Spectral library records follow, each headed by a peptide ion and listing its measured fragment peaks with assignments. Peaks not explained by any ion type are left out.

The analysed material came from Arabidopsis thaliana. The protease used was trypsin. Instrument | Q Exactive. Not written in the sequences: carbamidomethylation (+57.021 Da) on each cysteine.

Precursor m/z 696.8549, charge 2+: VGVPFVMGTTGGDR
120.08 10 immonium F
129.10 5 a2
157.10 12 b2
175.12 20 y1
217.13 58 int PF-CO
245.13 81 int PF
344.20 51 int VPF
404.19 5 y4
505.24 6 y5
560.27 3 y11-H2O++
569.28 23 y11++
606.29 10 y6
663.31 72 y7
776.34 8 y8-H2O
794.35 100 y8
893.42 86 y9
1040.49 32 y10
1137.55 66 y11
Assignment confidence: 99%

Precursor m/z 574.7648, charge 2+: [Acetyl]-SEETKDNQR
130.05 36 b1
158.09 5 y1-NH3
175.12 45 y1
230.15 12 int TK
231.10 9 a2
241.08 78 b2-H2O
259.09 45 b2
303.18 12 y2
330.68 13 y5++
370.12 5 b3-H2O
372.69 4 y6-NH3++
381.20 30 y6++
388.14 20 b3
400.19 7 y3-NH3
417.22 66 y3
436.72 28 y7-H2O++
445.72 11 y7++
489.18 7 b4
501.24 26 y8-H2O++
510.24 13 y8++
515.22 8 y4-NH3
532.25 87 y4
565.76 28 precursor-H2O++
643.32 8 y5-NH3
660.34 76 y5
714.29 4 b6-H2O
732.31 9 b6
743.38 6 y6-H2O
744.37 10 y6-NH3
761.39 100 y6
872.43 14 y7-H2O
890.44 43 y7
1019.48 8 y8
Assignment confidence: 99%